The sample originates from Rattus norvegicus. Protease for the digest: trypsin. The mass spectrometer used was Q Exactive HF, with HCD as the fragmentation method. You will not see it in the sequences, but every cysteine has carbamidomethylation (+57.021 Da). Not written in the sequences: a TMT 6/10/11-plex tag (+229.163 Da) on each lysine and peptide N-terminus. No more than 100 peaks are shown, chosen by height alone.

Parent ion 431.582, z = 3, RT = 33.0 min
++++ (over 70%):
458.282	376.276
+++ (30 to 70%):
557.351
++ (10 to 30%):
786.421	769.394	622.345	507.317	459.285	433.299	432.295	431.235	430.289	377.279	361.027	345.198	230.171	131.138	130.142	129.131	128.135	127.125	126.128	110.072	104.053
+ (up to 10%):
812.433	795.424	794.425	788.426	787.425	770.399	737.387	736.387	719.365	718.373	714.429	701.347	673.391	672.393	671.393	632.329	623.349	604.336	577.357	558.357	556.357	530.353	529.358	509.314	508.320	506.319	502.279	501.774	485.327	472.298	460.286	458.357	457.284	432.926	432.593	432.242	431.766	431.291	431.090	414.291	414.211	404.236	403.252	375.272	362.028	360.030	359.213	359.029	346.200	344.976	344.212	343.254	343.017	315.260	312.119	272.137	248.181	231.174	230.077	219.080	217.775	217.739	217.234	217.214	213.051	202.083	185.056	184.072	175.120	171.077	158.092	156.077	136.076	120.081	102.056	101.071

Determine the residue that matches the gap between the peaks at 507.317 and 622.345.
The difference is 115.028, which corresponds to aspartate (D), residue mass 115.027.

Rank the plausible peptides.
DLVNDMK - secure

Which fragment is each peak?
m/z 104.05: Imm-M
m/z 126.13: reporter
m/z 127.13: reporter
m/z 128.14: reporter
m/z 129.13: reporter
m/z 130.14: reporter
m/z 131.14: reporter
m/z 202.08: int(ND-CO)
m/z 230.08: int(ND)
m/z 230.17: intact tag
m/z 231.17: intact tag isotope
m/z 345.20: b1
m/z 346.20: b1 isotope
m/z 376.28: y1
m/z 377.28: y1 isotope
m/z 458.28: b2
m/z 459.29: b2 isotope
m/z 460.29: b2 2nd isotope
m/z 507.32: y2
m/z 508.32: y2 isotope
m/z 529.36: a3
m/z 557.35: b3
m/z 558.36: b3 isotope
m/z 604.34: y3-H2O
m/z 622.35: y3
m/z 623.35: y3 isotope
m/z 671.39: b4
m/z 672.39: b4 isotope
m/z 673.39: b4 2nd isotope
m/z 718.37: y4-H2O
m/z 719.37: y4-NH3
m/z 736.39: y4
m/z 737.39: y4 isotope
m/z 769.39: b5-NH3
m/z 770.40: b5-NH3 isotope
m/z 786.42: b5
m/z 787.43: b5 isotope
m/z 788.43: b5 2nd isotope

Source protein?
Annexin A5 (Anxa5, P14668), residues 62 to 68.

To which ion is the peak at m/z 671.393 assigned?
The peak at m/z 671.393 comes from b4, that is, the first 4 residues (DLVN), charge 1+.